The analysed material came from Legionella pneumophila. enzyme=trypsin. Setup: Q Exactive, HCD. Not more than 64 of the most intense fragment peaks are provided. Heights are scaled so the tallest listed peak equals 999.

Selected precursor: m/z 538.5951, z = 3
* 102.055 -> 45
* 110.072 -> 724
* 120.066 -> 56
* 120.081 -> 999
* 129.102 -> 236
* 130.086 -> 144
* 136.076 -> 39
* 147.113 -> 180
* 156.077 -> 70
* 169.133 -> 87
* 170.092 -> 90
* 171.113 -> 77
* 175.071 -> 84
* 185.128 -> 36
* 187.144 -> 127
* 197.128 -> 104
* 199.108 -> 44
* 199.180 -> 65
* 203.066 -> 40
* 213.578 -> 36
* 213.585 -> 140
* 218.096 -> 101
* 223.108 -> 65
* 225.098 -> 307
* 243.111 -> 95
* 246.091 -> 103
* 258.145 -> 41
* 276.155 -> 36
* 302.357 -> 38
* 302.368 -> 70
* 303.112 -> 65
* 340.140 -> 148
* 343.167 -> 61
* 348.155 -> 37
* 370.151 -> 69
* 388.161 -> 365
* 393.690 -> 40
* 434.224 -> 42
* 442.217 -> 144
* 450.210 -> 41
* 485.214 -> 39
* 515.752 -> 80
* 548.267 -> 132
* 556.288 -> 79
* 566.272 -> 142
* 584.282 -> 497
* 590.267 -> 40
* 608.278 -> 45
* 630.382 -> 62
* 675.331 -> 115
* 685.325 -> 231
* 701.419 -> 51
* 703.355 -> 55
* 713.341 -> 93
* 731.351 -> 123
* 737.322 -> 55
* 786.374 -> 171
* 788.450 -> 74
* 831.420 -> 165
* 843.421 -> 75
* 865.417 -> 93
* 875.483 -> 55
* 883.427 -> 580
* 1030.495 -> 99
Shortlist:
1. HSYPVFPTHNSAEK (very high)
Formula: C73H104N20O22
Matched intensity: 76%
Bonds covered: 11 of 13
Specificity: one end was not made by the enzyme
Residues whose order the peaks leave open: H1-S2, S11-A12
Matched peaks: imm(E) at 102.06; imm(H) at 110.07; imm(F) at 120.08; y1-H2O at 129.10; y1-NH3 at 130.09; imm(Y) at 136.08; y1 at 147.11; int. PV-CO at 169.13; int. PT-CO at 171.11; int. PV at 197.13; int. PT at 199.11; b2 at 225.10; b4(2+) at 243.11; y2-H2O at 258.15; y2 at 276.16; y6(2+) at 343.17; int. SYP at 348.16; b3-H2O at 370.15; b3 at 388.16; y7(2+) at 393.69; y4 at 434.22; y8(2+) at 442.22; int. PTHN at 450.21; b4 at 485.21; y9(2+) at 515.75; y5 at 548.27; a5 at 556.29; b5-H2O at 566.27; b5 at 584.28; int. PTHNSA at 608.28; y6 at 685.33; a6 at 703.36; b6-H2O at 713.34; b6 at 731.35; y7 at 786.37; y8-H2O at 865.42; y8 at 883.43; y9 at 1030.50